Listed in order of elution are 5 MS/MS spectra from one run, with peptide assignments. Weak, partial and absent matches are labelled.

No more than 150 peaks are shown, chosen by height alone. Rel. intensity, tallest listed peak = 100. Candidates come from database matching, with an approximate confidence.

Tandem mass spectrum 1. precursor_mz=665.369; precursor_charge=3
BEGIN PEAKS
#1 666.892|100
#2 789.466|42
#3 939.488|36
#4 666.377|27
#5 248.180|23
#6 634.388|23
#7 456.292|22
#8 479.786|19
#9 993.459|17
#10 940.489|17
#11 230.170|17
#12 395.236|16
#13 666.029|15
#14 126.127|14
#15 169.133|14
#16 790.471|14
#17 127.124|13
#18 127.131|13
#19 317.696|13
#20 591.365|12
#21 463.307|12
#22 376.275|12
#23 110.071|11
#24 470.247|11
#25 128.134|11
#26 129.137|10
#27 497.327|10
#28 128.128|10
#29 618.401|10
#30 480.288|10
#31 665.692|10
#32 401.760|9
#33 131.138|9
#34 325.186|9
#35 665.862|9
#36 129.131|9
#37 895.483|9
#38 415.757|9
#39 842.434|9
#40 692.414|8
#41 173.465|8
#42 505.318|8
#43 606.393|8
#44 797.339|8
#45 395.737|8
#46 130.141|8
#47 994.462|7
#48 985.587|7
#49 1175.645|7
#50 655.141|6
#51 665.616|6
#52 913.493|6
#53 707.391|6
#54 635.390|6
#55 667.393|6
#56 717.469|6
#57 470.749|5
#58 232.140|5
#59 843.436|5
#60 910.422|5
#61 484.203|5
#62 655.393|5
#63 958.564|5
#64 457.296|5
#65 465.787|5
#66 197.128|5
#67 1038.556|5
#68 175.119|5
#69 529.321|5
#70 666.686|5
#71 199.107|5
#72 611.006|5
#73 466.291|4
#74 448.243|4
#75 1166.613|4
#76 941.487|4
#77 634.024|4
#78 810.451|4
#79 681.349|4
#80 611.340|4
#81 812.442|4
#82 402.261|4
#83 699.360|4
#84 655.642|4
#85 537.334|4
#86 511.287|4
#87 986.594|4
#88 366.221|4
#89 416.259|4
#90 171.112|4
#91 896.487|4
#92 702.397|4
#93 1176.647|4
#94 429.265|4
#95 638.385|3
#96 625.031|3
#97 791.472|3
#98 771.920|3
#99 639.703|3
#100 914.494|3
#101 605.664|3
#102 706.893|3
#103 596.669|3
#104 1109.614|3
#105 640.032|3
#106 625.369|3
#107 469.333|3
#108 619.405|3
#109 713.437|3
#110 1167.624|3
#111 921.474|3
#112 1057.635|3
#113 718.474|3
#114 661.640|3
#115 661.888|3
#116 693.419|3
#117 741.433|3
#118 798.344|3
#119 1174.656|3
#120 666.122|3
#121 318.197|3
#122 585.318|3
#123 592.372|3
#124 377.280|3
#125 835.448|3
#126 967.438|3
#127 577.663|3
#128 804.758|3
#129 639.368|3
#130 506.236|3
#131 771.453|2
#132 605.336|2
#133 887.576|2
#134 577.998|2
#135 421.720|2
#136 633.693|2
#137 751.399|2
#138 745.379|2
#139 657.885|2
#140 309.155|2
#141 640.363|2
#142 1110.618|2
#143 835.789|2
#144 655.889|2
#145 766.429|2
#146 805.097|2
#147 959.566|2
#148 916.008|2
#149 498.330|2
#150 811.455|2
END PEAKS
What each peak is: none made
Peptide: unidentified

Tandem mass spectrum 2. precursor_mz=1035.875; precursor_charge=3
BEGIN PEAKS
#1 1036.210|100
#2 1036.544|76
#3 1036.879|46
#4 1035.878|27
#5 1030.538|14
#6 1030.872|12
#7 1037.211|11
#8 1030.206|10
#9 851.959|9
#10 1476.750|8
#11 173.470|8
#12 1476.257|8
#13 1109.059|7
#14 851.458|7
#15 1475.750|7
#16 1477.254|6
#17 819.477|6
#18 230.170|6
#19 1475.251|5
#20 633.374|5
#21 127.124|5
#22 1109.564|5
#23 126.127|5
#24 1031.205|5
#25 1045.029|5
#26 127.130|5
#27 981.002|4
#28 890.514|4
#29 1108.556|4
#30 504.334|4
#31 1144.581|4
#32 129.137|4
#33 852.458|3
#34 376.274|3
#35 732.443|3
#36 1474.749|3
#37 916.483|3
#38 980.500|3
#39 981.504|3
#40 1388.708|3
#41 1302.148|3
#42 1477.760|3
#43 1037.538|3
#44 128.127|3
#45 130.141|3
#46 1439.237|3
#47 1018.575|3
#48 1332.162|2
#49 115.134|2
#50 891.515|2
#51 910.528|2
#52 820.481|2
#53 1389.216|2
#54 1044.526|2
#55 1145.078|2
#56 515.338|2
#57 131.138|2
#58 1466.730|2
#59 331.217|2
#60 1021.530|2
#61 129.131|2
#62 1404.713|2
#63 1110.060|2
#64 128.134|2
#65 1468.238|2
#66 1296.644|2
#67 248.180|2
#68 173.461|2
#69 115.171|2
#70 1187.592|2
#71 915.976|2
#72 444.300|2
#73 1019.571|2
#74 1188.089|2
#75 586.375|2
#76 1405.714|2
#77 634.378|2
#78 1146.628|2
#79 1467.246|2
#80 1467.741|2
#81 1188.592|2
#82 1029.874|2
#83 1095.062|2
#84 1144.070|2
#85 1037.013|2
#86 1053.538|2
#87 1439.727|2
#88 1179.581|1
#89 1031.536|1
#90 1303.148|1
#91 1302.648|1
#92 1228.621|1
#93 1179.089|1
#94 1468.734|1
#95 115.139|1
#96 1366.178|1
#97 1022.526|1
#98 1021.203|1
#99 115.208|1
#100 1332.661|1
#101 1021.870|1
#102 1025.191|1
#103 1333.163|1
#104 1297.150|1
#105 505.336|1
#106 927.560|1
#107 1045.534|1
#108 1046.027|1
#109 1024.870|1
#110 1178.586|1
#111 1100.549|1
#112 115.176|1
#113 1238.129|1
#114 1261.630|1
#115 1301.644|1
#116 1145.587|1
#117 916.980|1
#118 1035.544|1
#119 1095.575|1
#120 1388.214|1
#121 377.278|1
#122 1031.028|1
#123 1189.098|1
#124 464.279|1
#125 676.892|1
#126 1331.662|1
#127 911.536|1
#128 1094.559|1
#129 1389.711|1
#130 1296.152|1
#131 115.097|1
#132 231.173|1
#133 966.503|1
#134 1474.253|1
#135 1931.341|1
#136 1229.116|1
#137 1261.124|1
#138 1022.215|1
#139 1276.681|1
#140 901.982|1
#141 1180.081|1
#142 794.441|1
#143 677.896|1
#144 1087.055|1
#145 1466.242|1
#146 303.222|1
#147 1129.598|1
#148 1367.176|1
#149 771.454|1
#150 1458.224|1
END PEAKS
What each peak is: none made
Peptide: no reliable match

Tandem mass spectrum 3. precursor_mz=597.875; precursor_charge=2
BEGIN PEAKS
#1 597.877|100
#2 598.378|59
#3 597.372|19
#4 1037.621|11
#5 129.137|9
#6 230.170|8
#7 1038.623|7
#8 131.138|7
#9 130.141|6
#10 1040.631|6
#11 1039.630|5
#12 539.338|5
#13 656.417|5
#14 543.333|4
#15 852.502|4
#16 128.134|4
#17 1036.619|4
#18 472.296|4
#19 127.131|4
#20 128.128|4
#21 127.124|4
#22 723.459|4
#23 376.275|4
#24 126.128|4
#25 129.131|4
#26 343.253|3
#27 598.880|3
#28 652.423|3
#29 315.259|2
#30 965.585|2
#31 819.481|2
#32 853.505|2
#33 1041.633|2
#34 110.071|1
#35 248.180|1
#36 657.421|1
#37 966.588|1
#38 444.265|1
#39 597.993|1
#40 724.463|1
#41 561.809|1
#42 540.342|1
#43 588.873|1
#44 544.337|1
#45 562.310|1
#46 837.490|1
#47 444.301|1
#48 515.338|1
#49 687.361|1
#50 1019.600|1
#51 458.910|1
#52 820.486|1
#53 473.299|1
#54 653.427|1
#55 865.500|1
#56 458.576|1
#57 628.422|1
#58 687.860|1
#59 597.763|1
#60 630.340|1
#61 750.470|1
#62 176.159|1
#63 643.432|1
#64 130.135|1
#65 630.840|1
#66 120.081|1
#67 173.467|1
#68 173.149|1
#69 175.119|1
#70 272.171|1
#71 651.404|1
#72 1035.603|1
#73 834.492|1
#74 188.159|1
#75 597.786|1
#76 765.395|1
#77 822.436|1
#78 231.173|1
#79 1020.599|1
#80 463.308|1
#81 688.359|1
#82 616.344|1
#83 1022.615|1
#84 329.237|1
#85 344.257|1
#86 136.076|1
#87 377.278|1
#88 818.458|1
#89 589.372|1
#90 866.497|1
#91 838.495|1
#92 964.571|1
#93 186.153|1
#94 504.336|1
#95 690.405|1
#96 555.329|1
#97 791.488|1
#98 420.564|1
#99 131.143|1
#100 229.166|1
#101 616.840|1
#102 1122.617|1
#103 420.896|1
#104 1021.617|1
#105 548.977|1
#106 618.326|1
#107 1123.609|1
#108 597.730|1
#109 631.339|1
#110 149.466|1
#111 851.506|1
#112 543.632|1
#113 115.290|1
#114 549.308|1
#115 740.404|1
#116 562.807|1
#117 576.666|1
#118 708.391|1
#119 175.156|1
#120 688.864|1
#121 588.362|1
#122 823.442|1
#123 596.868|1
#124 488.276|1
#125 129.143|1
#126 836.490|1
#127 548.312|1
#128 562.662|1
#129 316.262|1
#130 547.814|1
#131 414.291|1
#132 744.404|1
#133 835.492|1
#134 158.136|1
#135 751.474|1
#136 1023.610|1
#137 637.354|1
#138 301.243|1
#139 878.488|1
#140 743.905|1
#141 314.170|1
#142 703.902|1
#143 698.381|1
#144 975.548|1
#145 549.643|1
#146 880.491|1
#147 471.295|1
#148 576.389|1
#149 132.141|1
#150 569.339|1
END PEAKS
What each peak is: none made
Peptide: not identified

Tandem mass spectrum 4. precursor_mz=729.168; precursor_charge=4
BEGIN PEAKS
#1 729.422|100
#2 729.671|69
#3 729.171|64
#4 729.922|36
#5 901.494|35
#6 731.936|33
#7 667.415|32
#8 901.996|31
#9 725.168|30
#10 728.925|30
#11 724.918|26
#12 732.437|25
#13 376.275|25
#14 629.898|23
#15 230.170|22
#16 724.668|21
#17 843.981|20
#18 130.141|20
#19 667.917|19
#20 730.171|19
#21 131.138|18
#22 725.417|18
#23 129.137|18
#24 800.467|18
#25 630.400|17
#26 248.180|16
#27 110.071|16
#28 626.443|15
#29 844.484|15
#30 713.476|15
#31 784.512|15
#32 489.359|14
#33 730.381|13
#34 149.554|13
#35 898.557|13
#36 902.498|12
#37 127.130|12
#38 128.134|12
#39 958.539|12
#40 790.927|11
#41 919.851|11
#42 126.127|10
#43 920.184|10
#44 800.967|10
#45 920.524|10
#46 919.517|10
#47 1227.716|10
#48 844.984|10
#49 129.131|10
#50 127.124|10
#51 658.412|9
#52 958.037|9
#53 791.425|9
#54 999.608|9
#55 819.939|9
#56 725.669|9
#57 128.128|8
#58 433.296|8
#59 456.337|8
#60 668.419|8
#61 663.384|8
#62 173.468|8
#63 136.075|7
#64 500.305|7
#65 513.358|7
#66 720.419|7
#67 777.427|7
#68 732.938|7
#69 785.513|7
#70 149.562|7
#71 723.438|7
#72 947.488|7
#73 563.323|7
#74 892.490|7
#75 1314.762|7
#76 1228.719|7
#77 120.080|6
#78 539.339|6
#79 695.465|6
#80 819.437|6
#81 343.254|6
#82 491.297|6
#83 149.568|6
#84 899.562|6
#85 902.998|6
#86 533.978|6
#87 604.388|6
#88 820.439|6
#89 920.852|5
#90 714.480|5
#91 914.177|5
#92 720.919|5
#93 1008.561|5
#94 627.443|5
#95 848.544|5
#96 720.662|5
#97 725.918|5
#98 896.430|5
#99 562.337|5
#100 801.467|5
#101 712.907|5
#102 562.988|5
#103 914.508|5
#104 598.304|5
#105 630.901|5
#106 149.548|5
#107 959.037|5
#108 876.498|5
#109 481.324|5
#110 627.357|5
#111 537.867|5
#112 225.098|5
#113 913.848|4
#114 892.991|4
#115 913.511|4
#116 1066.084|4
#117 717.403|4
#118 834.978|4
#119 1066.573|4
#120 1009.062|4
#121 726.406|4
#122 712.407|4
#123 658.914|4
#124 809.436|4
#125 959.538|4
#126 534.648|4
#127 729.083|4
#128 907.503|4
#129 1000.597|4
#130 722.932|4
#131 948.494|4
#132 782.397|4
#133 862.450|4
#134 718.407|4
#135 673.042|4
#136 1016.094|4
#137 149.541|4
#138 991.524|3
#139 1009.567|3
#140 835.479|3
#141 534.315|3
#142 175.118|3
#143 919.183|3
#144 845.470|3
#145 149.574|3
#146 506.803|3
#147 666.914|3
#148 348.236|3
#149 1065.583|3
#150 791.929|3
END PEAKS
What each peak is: none made
Peptide: no confident match

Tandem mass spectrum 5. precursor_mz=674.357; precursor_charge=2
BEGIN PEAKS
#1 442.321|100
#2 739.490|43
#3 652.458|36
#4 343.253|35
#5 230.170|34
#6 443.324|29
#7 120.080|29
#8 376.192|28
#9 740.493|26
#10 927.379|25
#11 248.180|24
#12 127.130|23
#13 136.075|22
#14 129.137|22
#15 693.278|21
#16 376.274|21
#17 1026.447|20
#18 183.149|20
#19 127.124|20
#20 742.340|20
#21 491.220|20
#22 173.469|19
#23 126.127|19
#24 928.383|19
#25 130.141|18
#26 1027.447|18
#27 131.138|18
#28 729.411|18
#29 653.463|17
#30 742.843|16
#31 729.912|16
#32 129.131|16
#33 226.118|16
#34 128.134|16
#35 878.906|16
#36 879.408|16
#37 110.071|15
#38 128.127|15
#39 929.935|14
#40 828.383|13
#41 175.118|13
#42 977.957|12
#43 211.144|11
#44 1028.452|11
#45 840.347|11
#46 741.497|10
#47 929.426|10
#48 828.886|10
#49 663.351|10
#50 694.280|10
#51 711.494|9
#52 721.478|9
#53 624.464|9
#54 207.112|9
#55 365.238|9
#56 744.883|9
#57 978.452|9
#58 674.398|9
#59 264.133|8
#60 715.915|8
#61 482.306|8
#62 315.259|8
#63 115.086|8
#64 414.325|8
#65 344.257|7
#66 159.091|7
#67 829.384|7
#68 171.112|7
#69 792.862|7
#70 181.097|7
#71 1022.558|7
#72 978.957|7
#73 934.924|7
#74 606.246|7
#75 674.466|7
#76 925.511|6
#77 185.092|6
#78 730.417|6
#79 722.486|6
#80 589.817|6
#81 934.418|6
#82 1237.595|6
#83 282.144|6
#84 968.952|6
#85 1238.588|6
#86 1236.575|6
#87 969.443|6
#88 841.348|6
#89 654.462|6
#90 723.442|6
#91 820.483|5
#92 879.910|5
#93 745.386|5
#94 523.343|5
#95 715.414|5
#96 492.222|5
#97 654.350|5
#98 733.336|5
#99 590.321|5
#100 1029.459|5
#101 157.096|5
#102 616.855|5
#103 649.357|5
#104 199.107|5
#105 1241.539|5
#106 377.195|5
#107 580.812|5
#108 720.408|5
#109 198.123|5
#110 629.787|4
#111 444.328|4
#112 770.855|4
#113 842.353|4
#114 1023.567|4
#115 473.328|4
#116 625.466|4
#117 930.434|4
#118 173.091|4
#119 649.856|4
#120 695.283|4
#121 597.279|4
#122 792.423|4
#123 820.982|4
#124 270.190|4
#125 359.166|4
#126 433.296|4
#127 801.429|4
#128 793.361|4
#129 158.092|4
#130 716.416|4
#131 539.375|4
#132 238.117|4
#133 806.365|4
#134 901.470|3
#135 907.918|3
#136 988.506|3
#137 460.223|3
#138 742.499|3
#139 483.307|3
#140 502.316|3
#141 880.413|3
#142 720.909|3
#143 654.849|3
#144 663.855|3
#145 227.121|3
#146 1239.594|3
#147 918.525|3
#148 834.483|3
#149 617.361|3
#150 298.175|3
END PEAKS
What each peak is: none made
Peptide: no confident match

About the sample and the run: The specimen is from Thermochaetoides thermophila. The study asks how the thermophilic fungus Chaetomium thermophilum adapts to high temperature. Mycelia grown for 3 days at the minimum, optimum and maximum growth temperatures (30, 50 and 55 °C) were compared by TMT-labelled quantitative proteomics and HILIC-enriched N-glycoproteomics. Experimental condition: strain: CGMCC 3.17990; material: mycelium; medium: CCM medium; time: 3 days growth; temperature: 30, 50 and 55 °C mixed in one TMT set; fraction: 12. The proteins were cleaved with trypsin. These are HCD spectra acquired on Q Exactive Plus.